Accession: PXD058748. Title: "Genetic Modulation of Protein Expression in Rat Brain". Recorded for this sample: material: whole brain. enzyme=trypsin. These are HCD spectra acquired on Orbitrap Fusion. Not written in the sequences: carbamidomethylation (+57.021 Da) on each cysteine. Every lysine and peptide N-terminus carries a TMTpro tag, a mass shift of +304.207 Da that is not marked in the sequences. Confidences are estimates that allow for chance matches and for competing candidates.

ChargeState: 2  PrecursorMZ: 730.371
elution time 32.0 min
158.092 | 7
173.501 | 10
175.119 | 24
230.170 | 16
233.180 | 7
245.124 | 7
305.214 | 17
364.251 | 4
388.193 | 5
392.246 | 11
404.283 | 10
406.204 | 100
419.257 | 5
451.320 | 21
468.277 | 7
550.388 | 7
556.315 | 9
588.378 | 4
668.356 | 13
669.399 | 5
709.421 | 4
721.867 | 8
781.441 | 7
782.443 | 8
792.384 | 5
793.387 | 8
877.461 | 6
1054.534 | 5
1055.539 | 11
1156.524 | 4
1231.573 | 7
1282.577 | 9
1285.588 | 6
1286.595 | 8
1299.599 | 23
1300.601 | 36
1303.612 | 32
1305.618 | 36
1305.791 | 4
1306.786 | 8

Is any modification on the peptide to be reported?
Negative.

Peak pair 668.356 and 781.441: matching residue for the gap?
The separation is 113.085, consistent with leucine or isoleucine (L/I) at residue mass 113.084.

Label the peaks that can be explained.
y1 = 175.119, y4 = 406.204, y8 = 792.384, b1 = 392.246, b3 = 668.356, b4 = 781.441, b7 = 1054.534, y1-NH3 = 158.092, y2-NH3 = 245.124, y4-H2O = 388.193, a1 = 364.251, cleaved tag = 305.214

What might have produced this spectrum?
SFELTGDGSSR
Estimated confidence: 0.99
Next best: -

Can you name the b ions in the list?
b1, b3, b4 and b7.